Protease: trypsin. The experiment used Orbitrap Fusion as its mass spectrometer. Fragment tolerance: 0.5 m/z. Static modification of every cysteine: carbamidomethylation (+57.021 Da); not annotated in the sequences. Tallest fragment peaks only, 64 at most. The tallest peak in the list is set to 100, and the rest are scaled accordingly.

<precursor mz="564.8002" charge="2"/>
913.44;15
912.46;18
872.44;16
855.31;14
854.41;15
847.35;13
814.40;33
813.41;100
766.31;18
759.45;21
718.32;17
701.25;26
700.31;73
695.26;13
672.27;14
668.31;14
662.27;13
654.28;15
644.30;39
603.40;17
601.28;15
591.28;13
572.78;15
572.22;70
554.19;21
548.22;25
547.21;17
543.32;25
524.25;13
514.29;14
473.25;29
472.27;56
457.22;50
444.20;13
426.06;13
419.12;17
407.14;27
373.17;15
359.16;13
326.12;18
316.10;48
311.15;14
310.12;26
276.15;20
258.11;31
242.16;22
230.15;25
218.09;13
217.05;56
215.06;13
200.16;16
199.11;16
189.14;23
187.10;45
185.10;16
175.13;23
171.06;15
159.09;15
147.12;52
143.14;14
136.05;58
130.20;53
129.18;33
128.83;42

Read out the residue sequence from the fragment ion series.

Charge 2+ and m/z 564.8002 put the neutral mass of the precursor at 1127.586 Da.

y series, read from the C-terminus, starting from water plus a proton (19.018):
y1 147.12: +128.10 = K/Q
y2 310.12: +163.00 = Y
y3 457.22: +147.10 = F
y4 572.22: +115.00 = D
y5 700.31: +128.09 = K/Q
y6 813.41: +113.10 = L/I
y7 912.46: +99.05 = V
MH+ - last y ion: 216.13 = maybe D + T, or E + S; order not shown

The b series is read from the N-terminus and starts from a proton (1.007):
b2 217.05: +216.04 = maybe D + T, or E + S; order not shown
b3 316.10: +99.05 = V
b 672.27: +356.17 = residues left unassigned
Spacing between the final b ion and MH+ minus water: 438.31 = residues left unassigned

Combined: [216.04]VL(K/Q)DFY(K/Q). These steps give only the mass of each gap. Leu and Ile weigh the same, so both are written L.

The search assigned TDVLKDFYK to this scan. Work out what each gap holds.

TD weighs 216.075, for the gap of 216.04.
Peptide mass: 1127.586 Da (calculated).

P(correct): 99%
Peak labels:
- 813.41: y6
- 700.31: y5
- 572.22: y4
- 136.05: Imm-Y
- 217.05: b2
- 147.12: y1
- 457.22: y3
- 316.10: b3
- 814.40: y6 13C
- 701.25: y5 13C
- 310.12: y2
- 189.14: a2
- 554.19: y4-H2O
- 912.46: y7
- 199.11: b2-H2O
- 654.28: b6-H2O
- 514.29: y8(2+)
- 672.27: b6